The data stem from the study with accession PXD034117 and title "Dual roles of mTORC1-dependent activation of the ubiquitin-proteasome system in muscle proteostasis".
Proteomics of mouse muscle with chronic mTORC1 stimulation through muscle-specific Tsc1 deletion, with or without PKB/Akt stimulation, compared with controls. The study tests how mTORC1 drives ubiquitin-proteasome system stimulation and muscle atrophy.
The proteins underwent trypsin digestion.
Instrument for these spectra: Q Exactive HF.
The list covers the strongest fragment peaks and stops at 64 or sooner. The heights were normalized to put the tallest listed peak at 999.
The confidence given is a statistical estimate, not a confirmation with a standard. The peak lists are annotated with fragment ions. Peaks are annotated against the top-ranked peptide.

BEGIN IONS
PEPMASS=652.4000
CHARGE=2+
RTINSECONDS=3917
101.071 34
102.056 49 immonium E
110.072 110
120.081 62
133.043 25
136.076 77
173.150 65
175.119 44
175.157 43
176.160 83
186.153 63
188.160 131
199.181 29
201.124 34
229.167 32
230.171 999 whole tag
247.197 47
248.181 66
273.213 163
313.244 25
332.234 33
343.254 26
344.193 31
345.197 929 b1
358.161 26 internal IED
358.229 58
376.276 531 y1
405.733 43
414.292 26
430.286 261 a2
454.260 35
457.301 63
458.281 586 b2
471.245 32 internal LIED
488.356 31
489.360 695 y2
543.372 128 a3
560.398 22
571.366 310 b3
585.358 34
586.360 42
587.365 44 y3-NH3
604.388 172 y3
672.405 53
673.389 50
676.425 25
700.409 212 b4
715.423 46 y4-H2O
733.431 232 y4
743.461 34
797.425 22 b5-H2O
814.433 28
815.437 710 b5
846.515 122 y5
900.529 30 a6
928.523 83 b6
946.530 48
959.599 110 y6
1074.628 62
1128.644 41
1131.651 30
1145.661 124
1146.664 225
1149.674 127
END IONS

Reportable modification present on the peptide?
Yes, the peptide is modified: a TMT 6/10/11-plex tag on the N-terminus and a TMT 6/10/11-plex tag on K7.

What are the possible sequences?
[TMT6plex]-DLIEDLK[TMT6plex] (prob. 0.99)

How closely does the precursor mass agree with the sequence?
The m/z calculates to 652.3973, so the error is +4.1 ppm.

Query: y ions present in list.
y1, y2, y3, y4, y5 and y6.

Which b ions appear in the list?
b1, b2, b3, b4, b5 and b6.